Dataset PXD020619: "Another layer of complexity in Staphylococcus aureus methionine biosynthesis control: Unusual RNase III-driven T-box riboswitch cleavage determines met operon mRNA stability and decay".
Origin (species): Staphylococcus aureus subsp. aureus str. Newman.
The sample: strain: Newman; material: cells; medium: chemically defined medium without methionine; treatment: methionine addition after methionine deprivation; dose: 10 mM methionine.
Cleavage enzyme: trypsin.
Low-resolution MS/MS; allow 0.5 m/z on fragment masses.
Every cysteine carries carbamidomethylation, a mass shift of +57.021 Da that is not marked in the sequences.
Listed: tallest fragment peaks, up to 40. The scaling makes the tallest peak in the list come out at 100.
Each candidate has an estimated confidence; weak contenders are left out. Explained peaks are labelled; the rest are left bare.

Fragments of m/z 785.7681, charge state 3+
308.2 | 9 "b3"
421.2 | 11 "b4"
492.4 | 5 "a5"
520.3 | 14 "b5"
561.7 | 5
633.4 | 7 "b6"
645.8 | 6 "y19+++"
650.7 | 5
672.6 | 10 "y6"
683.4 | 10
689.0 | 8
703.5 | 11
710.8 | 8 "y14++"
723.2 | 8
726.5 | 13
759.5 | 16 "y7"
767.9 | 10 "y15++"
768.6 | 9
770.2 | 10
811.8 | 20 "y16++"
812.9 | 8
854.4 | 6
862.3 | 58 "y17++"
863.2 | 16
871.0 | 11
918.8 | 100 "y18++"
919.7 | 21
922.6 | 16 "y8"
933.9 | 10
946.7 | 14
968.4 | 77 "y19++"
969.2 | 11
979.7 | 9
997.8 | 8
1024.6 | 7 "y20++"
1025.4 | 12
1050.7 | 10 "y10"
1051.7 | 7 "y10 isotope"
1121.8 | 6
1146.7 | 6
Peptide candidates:
#1 SGYLVITSDKGLAGAYSANVLKK (confidence 0.99)
PTMs: none
Elemental formula: C106H175N27O33
Intensity explained: 64%
Cleavages seen: 11 of 22
Organism: Staphylococcus aureus
Observed mass: 2354.282 Da